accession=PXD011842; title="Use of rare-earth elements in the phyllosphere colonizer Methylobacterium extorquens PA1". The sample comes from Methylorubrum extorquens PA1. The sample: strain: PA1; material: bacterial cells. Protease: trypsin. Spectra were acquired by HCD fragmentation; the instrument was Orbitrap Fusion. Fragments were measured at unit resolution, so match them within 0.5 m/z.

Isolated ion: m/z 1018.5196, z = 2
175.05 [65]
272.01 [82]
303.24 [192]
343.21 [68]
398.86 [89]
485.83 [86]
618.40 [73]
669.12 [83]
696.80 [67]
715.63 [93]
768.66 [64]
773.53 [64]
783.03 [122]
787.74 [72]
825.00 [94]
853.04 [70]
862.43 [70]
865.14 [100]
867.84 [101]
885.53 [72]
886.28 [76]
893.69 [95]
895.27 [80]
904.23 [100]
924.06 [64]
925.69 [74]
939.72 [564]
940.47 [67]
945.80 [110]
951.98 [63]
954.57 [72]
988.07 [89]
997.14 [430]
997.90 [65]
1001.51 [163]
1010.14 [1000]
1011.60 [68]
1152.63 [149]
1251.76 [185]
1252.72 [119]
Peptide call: [+43.0058]-DLAEGQKVTYEVEIDRK (80%)
Precursor neutral mass: 2035.025 Da
Labelled peaks: b2 272.01, y2 303.24, b3 343.21, y13^2+ 783.03, y16^2+ 939.72, b16^2+ 945.80, y9 1152.63, y10 1251.76, y10 isotope 1252.72